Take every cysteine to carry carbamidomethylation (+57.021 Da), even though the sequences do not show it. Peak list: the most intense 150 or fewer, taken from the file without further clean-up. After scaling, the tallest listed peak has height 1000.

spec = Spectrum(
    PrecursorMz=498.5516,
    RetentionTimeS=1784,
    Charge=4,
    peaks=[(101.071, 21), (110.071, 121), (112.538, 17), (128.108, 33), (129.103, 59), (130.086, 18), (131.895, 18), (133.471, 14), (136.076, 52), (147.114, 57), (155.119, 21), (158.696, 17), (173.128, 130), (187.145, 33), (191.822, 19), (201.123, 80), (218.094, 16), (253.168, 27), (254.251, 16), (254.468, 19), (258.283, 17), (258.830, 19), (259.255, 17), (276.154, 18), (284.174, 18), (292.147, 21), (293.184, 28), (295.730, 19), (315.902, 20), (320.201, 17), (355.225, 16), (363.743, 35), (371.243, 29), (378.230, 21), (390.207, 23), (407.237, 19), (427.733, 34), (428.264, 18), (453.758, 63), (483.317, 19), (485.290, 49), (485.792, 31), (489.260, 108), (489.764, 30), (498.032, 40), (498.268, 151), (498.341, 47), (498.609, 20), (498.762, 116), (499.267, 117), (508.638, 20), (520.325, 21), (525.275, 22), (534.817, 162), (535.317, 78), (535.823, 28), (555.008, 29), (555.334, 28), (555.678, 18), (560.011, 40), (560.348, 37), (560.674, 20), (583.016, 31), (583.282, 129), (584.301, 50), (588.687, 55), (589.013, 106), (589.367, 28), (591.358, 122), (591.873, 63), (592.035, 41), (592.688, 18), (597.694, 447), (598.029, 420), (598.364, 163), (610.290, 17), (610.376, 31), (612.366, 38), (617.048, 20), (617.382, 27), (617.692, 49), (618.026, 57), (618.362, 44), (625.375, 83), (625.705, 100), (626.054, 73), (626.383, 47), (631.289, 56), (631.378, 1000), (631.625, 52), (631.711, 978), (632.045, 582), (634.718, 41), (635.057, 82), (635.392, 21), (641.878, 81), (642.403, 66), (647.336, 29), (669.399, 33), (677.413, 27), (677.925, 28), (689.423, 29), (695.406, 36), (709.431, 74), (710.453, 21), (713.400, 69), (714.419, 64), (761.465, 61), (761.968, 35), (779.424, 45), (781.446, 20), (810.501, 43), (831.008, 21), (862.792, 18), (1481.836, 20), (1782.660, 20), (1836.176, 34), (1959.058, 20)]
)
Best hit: VTIRPAATLVNEGRPRIK, high, 99%
PTMs: none
Formula: C87H155N29O24
Monoisotopic mass: 1990.1800 Da
Mass error: -1.3 ppm
Explained intensity: 57%
Backbone bonds with an ion: 11 of 17
Protein's organism: Homo sapiens
Measured neutral mass: 1990.177 Da
Marked peaks: y1-H2O 129.103; y1-NH3 130.086; y1 147.114; a2 173.128; b2 201.123; b7²⁺ 355.225; y6²⁺ 363.743; internal TIR 371.243; y7²⁺ 428.264; y8²⁺ 485.290; y8²⁺ isotope 485.792; y9²⁺ 534.817; y9²⁺ isotope 535.317; y9²⁺ 2nd isotope 535.823; y15³⁺ 560.011; y15³⁺ isotope 560.348; y10²⁺ 591.358; y16³⁺ 597.694; y16³⁺ isotope 598.029; y16³⁺ 2nd isotope 598.364; y17³⁺ 631.378; y17³⁺ isotope 631.711; y17³⁺ 2nd isotope 632.045; y11²⁺ 641.878; y12²⁺ 677.413; b7 709.431; b8 810.501

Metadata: Origin (species): Homo sapiens. enzyme=trypsin. The fragments were produced by HCD.